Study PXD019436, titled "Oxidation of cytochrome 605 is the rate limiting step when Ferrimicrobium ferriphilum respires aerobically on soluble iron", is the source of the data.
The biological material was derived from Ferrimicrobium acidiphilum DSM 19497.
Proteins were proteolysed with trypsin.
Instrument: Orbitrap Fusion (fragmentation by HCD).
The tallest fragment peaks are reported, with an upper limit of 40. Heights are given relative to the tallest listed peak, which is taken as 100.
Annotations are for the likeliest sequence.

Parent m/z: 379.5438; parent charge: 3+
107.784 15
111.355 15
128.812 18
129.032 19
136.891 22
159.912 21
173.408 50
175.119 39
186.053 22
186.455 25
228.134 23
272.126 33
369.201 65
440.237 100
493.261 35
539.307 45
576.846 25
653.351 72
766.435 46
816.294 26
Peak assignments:
y1 +R	175.119
y3 +GH	369.201
y4 +A	440.237
y5 +V	539.307
y6 +N	653.351
y7 +I	766.435
b3 +VDG	272.126
int(IN)	228.134
Top hit: VDGVINVAGHR
Match probability: 99%
Modified residues: none | Precursor error: -0.2 ppm | Matched intensity: 59% | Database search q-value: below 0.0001 | Neutral mass: 1135.610 Da | Order not shown by the fragments: V1-G3, G9-H10